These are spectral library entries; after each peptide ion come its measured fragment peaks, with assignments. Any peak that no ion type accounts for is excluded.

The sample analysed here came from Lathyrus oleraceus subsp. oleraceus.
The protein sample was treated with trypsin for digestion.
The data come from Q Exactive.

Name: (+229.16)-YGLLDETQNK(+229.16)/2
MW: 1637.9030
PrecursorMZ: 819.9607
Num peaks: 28
136.076 62 imm. Y
230.170 999 whole tag
365.238 152 a1
376.275 158 y1
393.233 170 b1
450.255 262 b2
473.292 25 y2-NH3
490.319 118 y2
535.344 169 a3
563.339 242 b3
601.350 37 y3-NH3
618.375 62 y3
648.430 31 a4
676.423 79 b4
719.423 107 y4
791.451 331 b5
830.453 58 y5-H2O
848.466 104 y5
892.497 42 a6
920.492 109 b6
963.495 82 y6
1003.532 22 b7-H2O
1021.542 54 b7
1076.580 49 y7
1121.599 20 a8
1149.598 32 b8
1246.678 39 y9
1638.905 213 parent
How sure: confident